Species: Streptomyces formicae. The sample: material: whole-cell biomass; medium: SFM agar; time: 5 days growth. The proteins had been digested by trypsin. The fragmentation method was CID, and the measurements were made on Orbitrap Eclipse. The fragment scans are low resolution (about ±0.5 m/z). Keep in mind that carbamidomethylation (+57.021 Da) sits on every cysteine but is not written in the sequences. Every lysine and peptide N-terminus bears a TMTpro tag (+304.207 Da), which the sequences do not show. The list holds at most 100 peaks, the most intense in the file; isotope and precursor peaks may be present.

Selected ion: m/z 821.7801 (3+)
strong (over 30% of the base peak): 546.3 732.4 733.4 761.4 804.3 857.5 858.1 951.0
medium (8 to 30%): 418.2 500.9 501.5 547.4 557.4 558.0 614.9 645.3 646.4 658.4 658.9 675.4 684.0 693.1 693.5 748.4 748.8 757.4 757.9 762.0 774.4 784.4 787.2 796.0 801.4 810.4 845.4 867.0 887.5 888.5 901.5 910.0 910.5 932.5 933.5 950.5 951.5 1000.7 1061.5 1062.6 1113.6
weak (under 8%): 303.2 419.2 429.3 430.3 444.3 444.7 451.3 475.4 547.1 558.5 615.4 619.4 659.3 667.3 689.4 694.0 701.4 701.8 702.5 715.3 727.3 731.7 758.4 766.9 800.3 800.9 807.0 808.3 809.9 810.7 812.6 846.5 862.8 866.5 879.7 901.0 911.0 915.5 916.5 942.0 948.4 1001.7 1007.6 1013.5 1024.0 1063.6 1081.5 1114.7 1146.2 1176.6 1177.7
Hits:
#1 AEVAVILIDSSESISVQDQR: secure
Modified residues: only the fixed ones
Chemical formula: C99[13C]7H180N26[15N]2O38
Calculated monoisotopic mass: 2462.3189 Da
Precursor mass error: -0.2 ppm
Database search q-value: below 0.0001
Neutral mass: 2462.318 Da
Order not fixed by the main ion series: A1-A4, D9-S10, Q19-R20
Ions assigned: y6 at 732.4; y4 at 546.3; b14-H2O++ at 857.5; y6 isotope at 733.4; b16-H2O++ at 950.5; y5 at 645.3; b10++ at 658.4; b12-H2O++ or b5-NH3 at 757.4; b11-H2O++ at 693.1; y7 at 845.4; y8 at 932.5; y3 at 418.2; b7 at 1000.7; b6 at 887.5; y5 isotope at 646.4; b4 at 675.4; b15++ at 910.0; y9 at 1061.5; b8 at 1113.6; b5 at 774.4; b6 isotope at 888.5; y7 isotope at 846.5; y6-NH3 at 715.3; y2 at 303.2; b7 isotope at 1001.7; b14++ at 866.5; b8 isotope at 1114.7; b13++ at 809.9; y8-NH3 at 915.5; y3 isotope at 419.2